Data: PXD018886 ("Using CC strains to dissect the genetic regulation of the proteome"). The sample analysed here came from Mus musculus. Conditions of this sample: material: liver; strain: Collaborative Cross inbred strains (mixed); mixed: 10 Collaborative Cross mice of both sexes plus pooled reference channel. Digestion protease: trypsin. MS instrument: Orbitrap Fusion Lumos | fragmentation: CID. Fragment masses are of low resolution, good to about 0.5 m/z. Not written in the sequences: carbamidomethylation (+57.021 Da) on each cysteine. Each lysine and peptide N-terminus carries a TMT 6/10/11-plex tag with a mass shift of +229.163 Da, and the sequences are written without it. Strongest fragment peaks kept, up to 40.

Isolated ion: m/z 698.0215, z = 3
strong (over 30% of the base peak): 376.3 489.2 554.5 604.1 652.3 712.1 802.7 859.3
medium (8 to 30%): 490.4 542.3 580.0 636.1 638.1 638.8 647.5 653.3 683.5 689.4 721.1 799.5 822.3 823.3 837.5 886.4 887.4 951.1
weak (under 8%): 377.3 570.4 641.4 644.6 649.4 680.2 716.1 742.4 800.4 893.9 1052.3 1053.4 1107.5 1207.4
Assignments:
376.3 y1 +K
489.2 y2 +I
652.3 y3 +Y
799.5 y4 +F
886.4 y5 +S
636.1 y9^2
716.1 y10^2 +C
822.3 b5
1107.5 b8 +PGM
554.5 b8^2
604.1 b9^2 +V
647.5 b10^2 +S
721.1 b11^2 +F
802.7 b12^2 +Y
859.3 b13^2 +I
638.1 b10-H2O^2
712.1 b11-H2O^2
377.3 y1 13C
490.4 y2 13C
653.3 y3 13C
800.4 y4 13C
823.3 b5 13C
Ranking:
1. QCSGCPGMVSFYIK, 99%
Calculated monoisotopic mass: 2091.0357 Da
Precursor mass error: +3.3 ppm
Intensity explained: 82%
Bonds covered: 8 of 13
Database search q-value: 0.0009
Taxon: Mus musculus
Neutral mass: 2091.043 Da
Order taken from the database: Q1-G4, P6-M8